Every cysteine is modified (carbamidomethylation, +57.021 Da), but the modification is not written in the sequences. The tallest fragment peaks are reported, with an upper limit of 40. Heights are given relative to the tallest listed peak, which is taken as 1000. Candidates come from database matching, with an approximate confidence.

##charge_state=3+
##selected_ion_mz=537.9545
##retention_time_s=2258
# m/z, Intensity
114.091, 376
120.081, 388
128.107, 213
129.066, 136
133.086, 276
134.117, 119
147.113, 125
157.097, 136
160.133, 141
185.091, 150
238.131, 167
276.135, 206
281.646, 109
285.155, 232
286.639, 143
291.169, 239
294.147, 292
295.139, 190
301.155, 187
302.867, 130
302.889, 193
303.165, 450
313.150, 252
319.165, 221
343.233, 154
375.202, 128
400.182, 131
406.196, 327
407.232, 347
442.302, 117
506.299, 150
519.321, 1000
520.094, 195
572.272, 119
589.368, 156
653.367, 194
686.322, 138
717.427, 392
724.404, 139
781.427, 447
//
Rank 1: [Acetyl]-LYSPSQIGAFVLM[Oxidation]K
Assignment confidence: 0.85
Mods: acetylation on the N-terminus and oxidation on M13
Calculated mass: 1610.8378 Da
Explained intensity: 56%
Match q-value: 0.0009
Protein match: Stress-70 protein, mitochondrial (Hspa9, P38647)
Protein positions: 160-173
Taxon: Mus musculus
Order taken from the database: L1-Y2, P4-I7
Peak annotations:
- 120.081: imm. F
- 128.107: a1
- 147.113: y1
- 276.135: y2-H2O
- 291.169: a2
- 294.147: y2
- 295.139: internal PSQ-H2O
- 301.155: b2-H2O
- 313.150: internal PSQ
- 319.165: b2
- 343.233: y3-CH4SO
- 375.202: internal GAFV
- 400.182: internal SPSQ
- 406.196: b3
- 407.232: y3
- 442.302: y4-CH4SO
- 506.299: y4
- 572.272: b5-H2O
- 589.368: y5-CH4SO
- 653.367: y5
- 717.427: y7-CH4SO
- 724.404: y6
- 781.427: y7

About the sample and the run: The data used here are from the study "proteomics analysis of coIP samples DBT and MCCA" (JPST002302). The sample originates from Mus musculus. Digestion: trypsin. These are HCD spectra acquired on Q Exactive.